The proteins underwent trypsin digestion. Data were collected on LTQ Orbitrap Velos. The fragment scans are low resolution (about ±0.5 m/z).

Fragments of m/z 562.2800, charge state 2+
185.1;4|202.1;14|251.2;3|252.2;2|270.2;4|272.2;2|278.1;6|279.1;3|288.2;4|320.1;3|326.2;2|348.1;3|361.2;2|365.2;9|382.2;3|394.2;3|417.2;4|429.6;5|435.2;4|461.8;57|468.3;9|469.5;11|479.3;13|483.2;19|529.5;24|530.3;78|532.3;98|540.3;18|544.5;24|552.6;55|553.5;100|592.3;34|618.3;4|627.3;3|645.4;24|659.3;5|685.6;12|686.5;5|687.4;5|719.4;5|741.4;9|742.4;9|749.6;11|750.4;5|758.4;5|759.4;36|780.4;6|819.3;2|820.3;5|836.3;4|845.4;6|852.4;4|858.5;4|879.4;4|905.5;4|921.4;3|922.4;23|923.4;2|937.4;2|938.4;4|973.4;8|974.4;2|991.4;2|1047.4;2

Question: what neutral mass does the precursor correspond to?
1122.545 Da, from (m/z − 1.00728) × 2.

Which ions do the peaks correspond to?
y2 +HK[Label:2H(4)] 288.2; y3 +M[Oxidation] 435.2; y4 +P 532.3; y5 +L 645.4; y6 +N 759.4; y7 +Y 922.4; y7++ 461.8; b2 +SN 202.1; b3 +Y 365.2; b4 +N 479.3; b5 +L 592.3; b7 +PM[Oxidation] 836.3; b8 +H 973.4; y2-H2O 270.2; y3-H2O 417.2; y5-H2O 627.3; y6-H2O 741.4; y7-NH3 905.5; b2-NH3 185.1; b3-NH3 348.1; b7-NH3 819.3; precursor-H2O++ 553.5; y7 isotope 923.4; b8 isotope 974.4

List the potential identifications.
SNYNLPM[Oxidation]HK[Label:2H(4)]
Certainty: confident, 98%
Could also be: none

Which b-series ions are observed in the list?
b2, b3, b4, b5, b7 and b8.

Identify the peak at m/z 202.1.
m/z 202.1: b2, the first 2 residues (SN), charge 1+.

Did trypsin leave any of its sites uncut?
None.